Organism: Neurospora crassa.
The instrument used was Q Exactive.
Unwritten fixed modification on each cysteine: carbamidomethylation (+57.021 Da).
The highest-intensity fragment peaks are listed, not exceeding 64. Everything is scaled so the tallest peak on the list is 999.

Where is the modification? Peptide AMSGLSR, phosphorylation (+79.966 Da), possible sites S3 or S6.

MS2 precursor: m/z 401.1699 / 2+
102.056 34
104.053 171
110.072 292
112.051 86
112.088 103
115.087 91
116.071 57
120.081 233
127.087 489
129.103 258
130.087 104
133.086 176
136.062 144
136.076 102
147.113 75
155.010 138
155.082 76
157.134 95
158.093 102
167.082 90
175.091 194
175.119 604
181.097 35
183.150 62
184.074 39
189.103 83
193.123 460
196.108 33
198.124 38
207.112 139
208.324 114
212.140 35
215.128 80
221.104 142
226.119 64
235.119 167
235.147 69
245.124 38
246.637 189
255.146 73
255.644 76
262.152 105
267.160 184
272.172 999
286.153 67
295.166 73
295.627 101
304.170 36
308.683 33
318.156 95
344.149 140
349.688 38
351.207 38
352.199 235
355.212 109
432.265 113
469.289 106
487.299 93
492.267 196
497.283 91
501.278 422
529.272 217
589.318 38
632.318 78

The modification lies on S3, hence AMS[Phospho]GLSR. Modification at S3 explains y2 at 262.152 and y4 at 432.265; modification at S6 does not.

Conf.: very high
Fragment assignments: 104.053 is imm M | 112.088 is imm R-17 | 158.093 is y1-17 | 175.091 is a2 | 175.119 is y1 | 245.124 is y2-17 | 262.152 is y2 | 432.265 is y4 | 501.278 is y5-98 | 632.318 is y6-98